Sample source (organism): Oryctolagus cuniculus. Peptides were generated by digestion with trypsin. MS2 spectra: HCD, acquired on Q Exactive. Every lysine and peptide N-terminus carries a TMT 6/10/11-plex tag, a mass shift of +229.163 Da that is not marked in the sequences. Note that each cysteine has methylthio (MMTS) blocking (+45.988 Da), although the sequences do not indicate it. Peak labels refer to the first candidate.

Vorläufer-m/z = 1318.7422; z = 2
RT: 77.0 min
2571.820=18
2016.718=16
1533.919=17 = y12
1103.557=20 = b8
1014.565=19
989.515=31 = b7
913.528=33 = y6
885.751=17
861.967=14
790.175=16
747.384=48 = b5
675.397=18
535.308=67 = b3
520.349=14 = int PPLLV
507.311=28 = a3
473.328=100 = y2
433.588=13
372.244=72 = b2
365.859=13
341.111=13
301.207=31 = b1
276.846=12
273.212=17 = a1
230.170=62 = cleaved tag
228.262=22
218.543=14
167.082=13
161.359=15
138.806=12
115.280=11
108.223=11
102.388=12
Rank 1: AAYPDLENPPLLVTPSQQPK
How sure: very likely, 90%
PTMs: only the fixed ones; Formula: C115[13C]8H196N26[15N]2O35; Mass error: +2.7 ppm; Order not shown by the fragments: P4-D5, L6-E7, P9-T14, P15-Q18, P19-K20